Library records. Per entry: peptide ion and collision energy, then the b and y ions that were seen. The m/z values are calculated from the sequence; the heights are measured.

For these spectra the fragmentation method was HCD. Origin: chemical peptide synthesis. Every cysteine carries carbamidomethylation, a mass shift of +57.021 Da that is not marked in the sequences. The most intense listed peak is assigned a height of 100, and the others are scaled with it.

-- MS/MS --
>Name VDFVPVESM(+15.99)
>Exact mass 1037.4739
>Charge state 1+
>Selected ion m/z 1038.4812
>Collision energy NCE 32
166.053   21 [y1];
215.103   15 [b2];
253.085   21 [y2];
362.171   56 [b3];
382.128   16 [y3];
461.239   5 [b4];
481.196   6 [y4];
558.292   6 [b5];
578.249   100 [y5];
657.361   1 [b6];
677.317   3 [y6];
786.403   1 [b7]

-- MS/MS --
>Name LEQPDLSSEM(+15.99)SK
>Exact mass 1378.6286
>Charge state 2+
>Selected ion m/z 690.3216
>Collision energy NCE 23
147.113   1 [y1];
234.145   2 [y2];
243.134   22 [b2];
371.193   49 [b3];
381.180   2 [y3];
456.703   1 [y8++];
468.245   1 [b4];
505.229   7 [y9++];
510.223   2 [y4];
569.258   43 [y10++];
583.272   1 [b5];
597.255   7 [y5];
633.780   4 [y11++];
684.287   16 [y6];
696.356   5 [b6];
783.388   2 [b7];
797.371   4 [y7];
870.420   1 [b8];
912.398   3 [y8];
999.463   1 [b9];
1009.451   100 [y9];
1137.509   9 [y10];
1146.498   1 [b10];
1233.530   1 [b11];
1266.552   1 [y11]

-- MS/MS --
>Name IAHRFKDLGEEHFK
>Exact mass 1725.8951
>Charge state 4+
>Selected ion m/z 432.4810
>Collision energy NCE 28
147.113   9 [y1];
185.128   9 [b2];
216.124   4 [y3++];
239.648   1 [b4++];
280.645   5 [y4++];
294.181   11 [y2];
313.182   1 [b5++];
322.187   2 [b3];
345.166   1 [y5++];
368.189   1 [y9+++];
373.677   2 [y6++];
377.230   3 [b6++];
389.880   2 [b10+++];
417.212   2 [y10+++];
430.219   6 [y7++];
431.240   7 [y3];
434.743   12 [b7++];
469.246   7 [y11+++];
478.581   3 [b12+++];
487.733   3 [y8++];
491.285   1 [b8++];
514.932   66 [y12+++];
519.796   2 [b9++];
527.604   2 [b13+++];
538.611   100 [y13+++];
551.780   2 [y9++];
560.283   4 [y4];
584.317   7 [b10++];
625.314   7 [y10++];
648.838   4 [b11++];
689.325   2 [y5];
703.365   3 [y11++];
717.368   2 [b12++];
746.347   10 [y6];
859.431   3 [y7];
974.458   2 [y8]

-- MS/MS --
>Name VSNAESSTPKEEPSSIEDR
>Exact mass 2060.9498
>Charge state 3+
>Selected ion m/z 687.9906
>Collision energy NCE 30
175.119   10 [y1];
187.108   24 [b2];
290.146   8 [y2];
301.151   16 [b3];
372.188   10 [b4];
402.198   14 [y7++];
419.188   5 [y3];
501.230   4 [b5];
532.273   2 [y4];
595.288   6 [y10++];
619.305   7 [y5];
643.815   42 [y11++];
678.818   1 [b13++];
694.339   12 [y12++];
706.337   9 [y6];
737.855   13 [y13++];
781.371   76 [y14++];
803.389   43 [y7];
845.892   79 [y15++];
881.411   53 [y16++];
932.432   10 [y8];
938.432   85 [y17++];
944.426   2 [b18++];
981.948   100 [y18++];
1061.475   13 [y9];
1189.570   4 [y10];
1259.575   5 [b12];
1286.622   19 [y11];
1387.670   3 [y12]

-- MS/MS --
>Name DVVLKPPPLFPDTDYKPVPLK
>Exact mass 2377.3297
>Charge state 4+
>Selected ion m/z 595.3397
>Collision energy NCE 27
147.113   20 [y1];
215.103   5 [b2];
260.197   2 [y2];
277.189   4 [y5++];
314.171   13 [b3];
341.237   4 [y6++];
357.250   32 [y3];
375.231   21 [b7++];
422.768   62 [y7++];
424.899   5 [y11+++];
427.255   4 [b4];
473.922   2 [y12+++];
480.300   8 [b9++];
530.805   36 [y9++];
543.968   7 [y14+++];
553.371   63 [y5];
553.834   12 [b10++];
576.319   100 [y15+++];
636.845   50 [y11++];
641.680   4 [b17+++];
652.403   18 [b6];
659.874   8 [b12++];
674.703   10 [b18+++];
681.466   6 [y6];
707.054   3 [b19+++];
710.380   21 [y12++];
722.085   6 [y19+++];
744.749   6 [b20+++];
766.922   5 [y13++];
767.911   13 [b14++];
815.448   25 [y14++];
844.529   4 [y7];
863.974   64 [y15++];
959.556   5 [y8];
1060.604   4 [y9];
1106.661   11 [b10];
1272.683   8 [y11]

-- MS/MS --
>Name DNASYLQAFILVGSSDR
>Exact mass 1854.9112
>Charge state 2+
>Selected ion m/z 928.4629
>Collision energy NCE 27
175.119   16 [y1];
230.077   28 [b2];
301.114   27 [b3];
377.178   5 [y3];
388.146   14 [b4];
464.210   15 [y4];
521.231   95 [y5];
551.210   10 [b5];
620.300   46 [y6];
664.294   19 [b6];
733.384   71 [y7];
792.352   5 [b7];
863.389   21 [b8];
993.536   77 [y9];
1010.458   12 [b9];
1064.573   92 [y10];
1123.542   13 [b10];
1192.632   100 [y11];
1236.626   9 [b11];
1305.716   73 [y12];
1468.779   33 [y13];
1555.812   22 [y14]

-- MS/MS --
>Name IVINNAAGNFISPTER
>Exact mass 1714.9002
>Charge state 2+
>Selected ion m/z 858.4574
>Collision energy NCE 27
175.119   12 [y1];
213.160   59 [b2];
326.244   10 [b3];
502.262   75 [y4];
589.294   100 [y5];
702.378   43 [y6];
752.381   18 [y14++];
849.446   77 [y7];
963.489   19 [y8];
1020.511   95 [y9];
1091.548   82 [y10];
1162.585   42 [y11];
1276.628   34 [y12];
1390.671   37 [y13]

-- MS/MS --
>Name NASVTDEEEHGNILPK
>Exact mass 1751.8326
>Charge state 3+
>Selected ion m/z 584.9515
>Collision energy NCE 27
147.113   6 [y1];
186.087   13 [b2];
244.166   30 [y2];
273.119   10 [b3];
357.250   3 [y3];
372.188   5 [b4];
454.253   1 [y8++];
518.775   2 [y9++];
583.296   8 [y10++];
640.810   16 [y11++];
641.398   2 [y6];
691.333   100 [y12++];
740.868   37 [y13++];
778.457   4 [y7];
784.384   46 [y14++];
819.902   7 [y15++];
907.500   1 [y8];
1165.585   2 [y10]

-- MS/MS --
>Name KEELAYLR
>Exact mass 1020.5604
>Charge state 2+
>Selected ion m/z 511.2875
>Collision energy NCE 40
175.119   100 [y1];
258.145   11 [b2];
261.655   1 [y4++];
288.203   15 [y2];
387.187   6 [b3];
451.266   23 [y3];
500.271   2 [b4];
522.303   48 [y4];
571.309   2 [b5];
635.388   51 [y5];
734.372   1 [b6];
764.430   83 [y6];
847.456   1 [b7];
893.473   100 [y7]

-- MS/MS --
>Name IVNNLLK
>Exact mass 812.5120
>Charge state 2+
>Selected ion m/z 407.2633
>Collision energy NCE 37
147.113   51 [y1];
260.197   8 [y2];
441.246   71 [b4];
554.330   100 [b5];
667.414   7 [b6]

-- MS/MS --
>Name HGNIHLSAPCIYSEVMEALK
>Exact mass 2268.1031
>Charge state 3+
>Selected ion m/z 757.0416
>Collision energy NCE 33
147.113   27 [y1];
195.088   10 [b2];
260.197   16 [y2];
280.140   59 [b5++];
309.131   16 [b3];
331.234   25 [y3];
336.682   29 [b6++];
380.198   65 [b7++];
415.717   54 [b8++];
422.215   42 [b4];
460.277   18 [y4];
464.243   24 [b9++];
544.259   84 [b10++];
559.274   54 [b5];
591.317   31 [y5];
600.801   20 [b11++];
672.358   33 [b6];
682.332   11 [b12++];
690.385   22 [y6];
720.349   40 [y12++];
725.848   3 [b13++];
759.390   27 [b7];
790.370   17 [b14++];
819.428   24 [y7];
830.427   74 [b8];
839.904   9 [b15++];
906.460   78 [y8];
1069.523   100 [y9];
1087.510   14 [b10];
1182.608   35 [y10];
1200.594   11 [b11];
1342.638   15 [y11];
1439.691   23 [y12];
1597.760   3 [y14]

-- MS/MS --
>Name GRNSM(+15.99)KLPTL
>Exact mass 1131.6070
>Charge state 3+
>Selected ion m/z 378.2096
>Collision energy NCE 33
132.102   100 [y1];
214.130   14 [b2];
233.150   14 [y2];
328.173   21 [b3];
330.202   9 [y3];
345.671   9 [b6++];
402.213   59 [b7++];
415.205   23 [b4];
450.740   6 [b8++];
501.263   3 [b9++];
562.240   47 [b5];
690.335   36 [b6];
803.419   15 [b7];
805.449   3 [y7]

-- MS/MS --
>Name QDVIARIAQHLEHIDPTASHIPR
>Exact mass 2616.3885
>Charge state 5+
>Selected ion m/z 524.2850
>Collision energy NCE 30
175.119   9 [y1];
244.093   7 [b2];
261.661   23 [y4++];
272.172   46 [y2];
305.177   18 [y5++];
340.696   8 [y6++];
342.195   3 [b6++];
385.256   34 [y3];
391.219   9 [y7++];
415.223   10 [y11+++];
439.746   100 [y8++];
495.932   11 [y13+++];
497.259   27 [y9++];
522.315   22 [y4];
541.618   6 [y14+++];
553.801   6 [y10++];
607.983   8 [y16+++];
609.347   26 [y5];
622.331   16 [y11++];
680.384   31 [y6];
686.852   12 [y12++];
699.368   13 [b19+++];
781.432   13 [y7];
878.484   17 [y8]

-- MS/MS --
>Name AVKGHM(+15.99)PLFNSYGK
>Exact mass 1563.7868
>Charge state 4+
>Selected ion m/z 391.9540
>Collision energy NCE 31
147.113   47 [y1];
171.113   24 [b2];
204.134   100 [y2];
247.148   5 [b5++];
320.665   34 [b6++];
367.198   40 [y3];
369.192   5 [b7++];
425.734   22 [b8++];
454.230   23 [y4];
493.288   22 [b5];
556.289   6 [b10++];
568.273   6 [y5];
640.324   17 [b6];
828.425   4 [y7]